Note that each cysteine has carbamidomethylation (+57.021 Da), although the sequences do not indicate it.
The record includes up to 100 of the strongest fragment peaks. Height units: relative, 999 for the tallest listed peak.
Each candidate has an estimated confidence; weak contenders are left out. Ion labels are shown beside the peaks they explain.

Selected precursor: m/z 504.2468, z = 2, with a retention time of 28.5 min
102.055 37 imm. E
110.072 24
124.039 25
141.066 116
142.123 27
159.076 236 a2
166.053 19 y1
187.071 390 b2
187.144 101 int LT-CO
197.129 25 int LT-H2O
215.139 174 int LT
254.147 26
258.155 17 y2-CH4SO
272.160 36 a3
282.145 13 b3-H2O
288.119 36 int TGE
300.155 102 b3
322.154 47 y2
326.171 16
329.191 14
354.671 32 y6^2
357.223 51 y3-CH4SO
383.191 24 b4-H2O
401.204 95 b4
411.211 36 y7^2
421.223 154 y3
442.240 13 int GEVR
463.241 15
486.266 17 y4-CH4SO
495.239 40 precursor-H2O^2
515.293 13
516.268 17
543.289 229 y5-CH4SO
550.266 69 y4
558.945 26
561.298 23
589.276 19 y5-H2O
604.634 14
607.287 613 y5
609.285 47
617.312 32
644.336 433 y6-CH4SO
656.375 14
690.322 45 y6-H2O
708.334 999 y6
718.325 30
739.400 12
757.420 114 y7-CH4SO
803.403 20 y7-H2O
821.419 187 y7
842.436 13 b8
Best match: GELTGEVRM[+15.9949] (0.50); GEITGEVRM[+15.9949] (0.50)
The I/L forms fit the peaks equally well.
Neutral mass: 1006.479 Da

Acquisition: Species sampled: Homo sapiens. Conditions of this sample: strain: HCC1937; material: cells; extract: HLA class I bound peptides (immunoprecipitation); method: Q Exactive. These are HCD spectra.